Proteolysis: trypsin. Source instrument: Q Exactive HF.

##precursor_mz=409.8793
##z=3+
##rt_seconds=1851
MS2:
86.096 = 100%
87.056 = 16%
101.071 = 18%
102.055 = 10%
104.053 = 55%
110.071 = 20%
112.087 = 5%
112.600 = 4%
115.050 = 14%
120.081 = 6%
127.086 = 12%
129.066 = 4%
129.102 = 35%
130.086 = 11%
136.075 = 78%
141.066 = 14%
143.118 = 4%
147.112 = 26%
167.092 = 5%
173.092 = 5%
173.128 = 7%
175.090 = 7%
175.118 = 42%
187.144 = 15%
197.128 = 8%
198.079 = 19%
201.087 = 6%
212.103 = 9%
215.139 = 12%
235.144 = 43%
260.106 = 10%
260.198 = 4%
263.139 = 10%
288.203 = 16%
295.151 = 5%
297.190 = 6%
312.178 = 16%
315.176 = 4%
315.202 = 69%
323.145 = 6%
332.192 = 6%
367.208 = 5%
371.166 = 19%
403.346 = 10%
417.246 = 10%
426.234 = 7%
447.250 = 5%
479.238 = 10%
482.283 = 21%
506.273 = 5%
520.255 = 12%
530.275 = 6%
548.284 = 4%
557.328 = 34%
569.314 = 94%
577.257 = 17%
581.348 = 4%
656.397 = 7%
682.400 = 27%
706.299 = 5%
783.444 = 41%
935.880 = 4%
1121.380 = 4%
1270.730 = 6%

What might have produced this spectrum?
{"GGAMQTISAVHR": "high, 99%"}

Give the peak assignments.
{"immonium L/I": 86.096, "a2": 87.056, "immonium Q": 101.071, "immonium M": 104.053, "immonium H": 110.071, "immonium R-NH3": 112.087, "b2": 115.050, "GA internal": 129.066, "y1": 175.118, "TI-CO internal": 187.144, "TI-H2O internal": 197.128, "TI internal": 215.139, "MQ internal": 260.106, "y2-NH3": 295.151, "y2": 312.178, "y8-H2O(2+)": 447.250, "y4": 482.283, "y10-H2O(2+)": 548.284, "y5": 569.314, "y6": 682.400, "y7": 783.444}

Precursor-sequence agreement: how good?
Theoretical m/z = 409.8803, thus error = -2.4 ppm.

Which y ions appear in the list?
y1, y2, y4, y5, y6 and y7.

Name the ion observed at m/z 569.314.
The ion y5 accounts for m/z 569.314: the last 5 residues (SAVHR), charge 1+.